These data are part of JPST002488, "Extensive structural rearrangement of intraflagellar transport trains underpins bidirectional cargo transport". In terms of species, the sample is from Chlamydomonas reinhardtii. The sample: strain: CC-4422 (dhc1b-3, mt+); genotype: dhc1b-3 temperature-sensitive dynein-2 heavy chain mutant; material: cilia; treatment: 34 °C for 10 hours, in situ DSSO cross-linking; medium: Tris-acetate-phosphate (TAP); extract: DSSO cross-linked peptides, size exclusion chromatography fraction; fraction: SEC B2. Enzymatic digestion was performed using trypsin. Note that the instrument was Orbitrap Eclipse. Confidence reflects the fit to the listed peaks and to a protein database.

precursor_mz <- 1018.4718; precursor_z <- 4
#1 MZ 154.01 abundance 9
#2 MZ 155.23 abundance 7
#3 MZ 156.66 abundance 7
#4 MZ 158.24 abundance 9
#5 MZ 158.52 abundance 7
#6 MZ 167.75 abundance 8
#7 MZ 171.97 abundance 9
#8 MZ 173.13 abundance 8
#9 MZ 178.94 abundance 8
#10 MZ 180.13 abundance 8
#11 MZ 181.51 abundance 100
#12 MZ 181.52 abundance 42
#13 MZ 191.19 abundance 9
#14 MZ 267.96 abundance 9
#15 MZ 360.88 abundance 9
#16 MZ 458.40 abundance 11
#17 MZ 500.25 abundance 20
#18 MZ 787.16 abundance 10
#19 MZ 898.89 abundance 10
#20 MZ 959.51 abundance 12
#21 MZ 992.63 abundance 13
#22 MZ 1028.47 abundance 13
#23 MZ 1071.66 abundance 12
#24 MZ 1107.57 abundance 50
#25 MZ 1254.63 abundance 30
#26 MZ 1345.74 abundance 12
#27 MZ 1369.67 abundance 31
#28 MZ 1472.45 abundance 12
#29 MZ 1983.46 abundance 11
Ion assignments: [(1107.57, "y9"), (1254.63, "y10 +F"), (1369.67, "y11 +D"), (500.25, "b5"), (173.13, "a2")]
Proposed peptide: SLGQNPTEAELQDM(+15.99)ISEVDADGNGTIDFPEFLMLMAR - 0.60
Measured neutral mass: 4069.858 Da